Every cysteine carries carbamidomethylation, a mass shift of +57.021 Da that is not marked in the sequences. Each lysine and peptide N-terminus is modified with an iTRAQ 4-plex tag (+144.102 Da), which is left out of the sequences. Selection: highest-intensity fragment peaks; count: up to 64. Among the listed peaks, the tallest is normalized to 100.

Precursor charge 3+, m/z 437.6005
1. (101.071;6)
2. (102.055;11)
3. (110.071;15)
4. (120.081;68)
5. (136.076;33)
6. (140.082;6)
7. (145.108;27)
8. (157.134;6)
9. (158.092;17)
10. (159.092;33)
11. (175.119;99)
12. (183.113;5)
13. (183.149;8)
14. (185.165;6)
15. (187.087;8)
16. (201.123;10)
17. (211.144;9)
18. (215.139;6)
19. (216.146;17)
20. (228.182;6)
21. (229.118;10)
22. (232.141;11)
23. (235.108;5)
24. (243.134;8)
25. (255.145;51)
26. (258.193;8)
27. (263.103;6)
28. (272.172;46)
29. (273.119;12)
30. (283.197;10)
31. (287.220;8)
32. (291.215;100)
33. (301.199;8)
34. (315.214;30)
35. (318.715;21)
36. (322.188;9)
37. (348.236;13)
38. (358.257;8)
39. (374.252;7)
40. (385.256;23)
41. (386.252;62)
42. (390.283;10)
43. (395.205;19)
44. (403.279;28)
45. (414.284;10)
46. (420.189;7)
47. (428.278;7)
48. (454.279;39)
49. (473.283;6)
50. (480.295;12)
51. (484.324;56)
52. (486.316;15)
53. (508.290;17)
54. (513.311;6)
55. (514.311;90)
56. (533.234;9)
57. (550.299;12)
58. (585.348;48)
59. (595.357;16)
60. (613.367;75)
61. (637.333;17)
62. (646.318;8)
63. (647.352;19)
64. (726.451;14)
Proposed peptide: AVAQALEVIPR
Match confidence: 0.99
Also possible: -
Modified residues: only the fixed ones; Precursor error: -3.3 ppm; Intensity explained: 55%; Residues whose order the peaks leave open: none
What each peak is:
y1	175.119
b4	514.311
y5	613.367
b3	386.252
y4	484.324
y2-NH3	255.145
b5	585.348
y2	272.172
b2	315.214
intact tag	145.108
y3	385.256
y1-NH3	158.092
b1	216.146
y5-H2O	595.357
a4	486.316
y6	726.451
E immonium	102.055
EV-CO internal	201.123
EV internal	229.118
IP internal	211.144
a3	358.257
LE internal	243.134
a2	287.220
IP-CO internal	183.149
Q immonium	101.071
LE-CO internal	215.139

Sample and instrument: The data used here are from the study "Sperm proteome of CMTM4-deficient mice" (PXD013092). The sample analysed here came from Mus musculus. Recorded for this sample: material: sperm; itraq mix: Cmtm4 knockout and wild type. Proteins were cut into peptides with trypsin. Recorded on Q Exactive.